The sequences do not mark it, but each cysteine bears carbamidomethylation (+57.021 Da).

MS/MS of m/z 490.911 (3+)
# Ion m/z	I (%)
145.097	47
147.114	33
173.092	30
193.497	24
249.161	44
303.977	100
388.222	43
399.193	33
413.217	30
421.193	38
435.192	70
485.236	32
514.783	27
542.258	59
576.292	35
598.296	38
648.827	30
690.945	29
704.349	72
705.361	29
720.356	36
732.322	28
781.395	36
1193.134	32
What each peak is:
147.114	y(1)
388.222	y(4)
732.322	b(6)
435.192	b(7)^2
542.258	b(9)^2
485.236	precursor-NH3^3
Peptide call: TDRTEEHLTPGSK
P(correct): 0.90
Other candidates: n/a
Modifications: none | Calculated mass: 1469.7110 Da | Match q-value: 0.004 | Species: Bos taurus | Residues whose order the peaks leave open: T1-E6, L8-T9, P10-S12

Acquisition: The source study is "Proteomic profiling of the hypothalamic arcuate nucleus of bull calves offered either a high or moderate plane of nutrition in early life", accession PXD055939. Sample source (organism): Bos taurus. Recorded for this sample: material: hypothalamic arcuate nucleus. enzyme=trypsin. Mass spectrometer: Q Exactive HF. Fragmentation method: HCD.